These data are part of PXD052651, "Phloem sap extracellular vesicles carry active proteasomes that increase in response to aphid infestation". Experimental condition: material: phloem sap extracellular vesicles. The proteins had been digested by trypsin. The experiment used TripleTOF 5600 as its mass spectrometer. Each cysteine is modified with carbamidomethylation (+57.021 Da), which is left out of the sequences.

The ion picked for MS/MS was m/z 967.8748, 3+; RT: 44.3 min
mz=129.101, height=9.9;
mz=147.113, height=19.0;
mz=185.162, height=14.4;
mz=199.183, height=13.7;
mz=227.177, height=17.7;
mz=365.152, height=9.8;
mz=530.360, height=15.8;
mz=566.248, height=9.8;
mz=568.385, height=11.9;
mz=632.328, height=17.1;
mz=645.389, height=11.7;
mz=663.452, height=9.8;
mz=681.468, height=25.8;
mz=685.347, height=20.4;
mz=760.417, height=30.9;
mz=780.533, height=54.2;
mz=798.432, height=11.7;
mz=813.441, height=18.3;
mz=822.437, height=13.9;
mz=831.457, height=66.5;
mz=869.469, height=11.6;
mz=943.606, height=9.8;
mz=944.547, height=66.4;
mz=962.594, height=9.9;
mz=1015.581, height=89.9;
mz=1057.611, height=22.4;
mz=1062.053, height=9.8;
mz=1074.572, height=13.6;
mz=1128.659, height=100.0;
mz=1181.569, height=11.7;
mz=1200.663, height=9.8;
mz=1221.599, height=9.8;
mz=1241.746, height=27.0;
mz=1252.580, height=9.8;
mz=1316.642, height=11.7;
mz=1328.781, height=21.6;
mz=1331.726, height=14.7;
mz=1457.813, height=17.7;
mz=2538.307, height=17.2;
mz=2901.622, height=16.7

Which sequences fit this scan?
LLVNKLVYNNCLESILALADDKAALK
How sure: secure, 99%

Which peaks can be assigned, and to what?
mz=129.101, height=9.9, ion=y1-H2O;
mz=147.113, height=19.0, ion=y1;
mz=185.162, height=14.4, ion=?;
mz=199.183, height=13.7, ion=a2;
mz=227.177, height=17.7, ion=b2;
mz=365.152, height=9.8, ion=?;
mz=530.360, height=15.8, ion=y5;
mz=566.248, height=9.8, ion=?;
mz=568.385, height=11.9, ion=b5;
mz=632.328, height=17.1, ion=?;
mz=645.389, height=11.7, ion=y6;
mz=663.452, height=9.8, ion=b6-H2O;
mz=681.468, height=25.8, ion=b6;
mz=685.347, height=20.4, ion=?;
mz=760.417, height=30.9, ion=y7;
mz=780.533, height=54.2, ion=b7;
mz=798.432, height=11.7, ion=?;
mz=813.441, height=18.3, ion=y8-H2O;
mz=822.437, height=13.9, ion=b14-NH3^2;
mz=831.457, height=66.5, ion=y8;
mz=869.469, height=11.6, ion=?;
mz=943.606, height=9.8, ion=b8;
mz=944.547, height=66.4, ion=y9;
mz=962.594, height=9.9, ion=?;
mz=1015.581, height=89.9, ion=y10;
mz=1057.611, height=22.4, ion=?;
mz=1062.053, height=9.8, ion=?;
mz=1074.572, height=13.6, ion=?;
mz=1128.659, height=100.0, ion=y11;
mz=1181.569, height=11.7, ion=?;
mz=1200.663, height=9.8, ion=?;
mz=1221.599, height=9.8, ion=?;
mz=1241.746, height=27.0, ion=y12;
mz=1252.580, height=9.8, ion=?;
mz=1316.642, height=11.7, ion=?;
mz=1328.781, height=21.6, ion=y13;
mz=1331.726, height=14.7, ion=b11;
mz=1457.813, height=17.7, ion=y14;
mz=2538.307, height=17.2, ion=?;
mz=2901.622, height=16.7, ion=p

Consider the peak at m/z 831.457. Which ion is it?
Ion y8 is the peak at m/z 831.457: the last 8 residues (ADDKAALK), charge 1+.

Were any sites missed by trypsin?
Yes; the enzyme missed 2, after K5 and K22.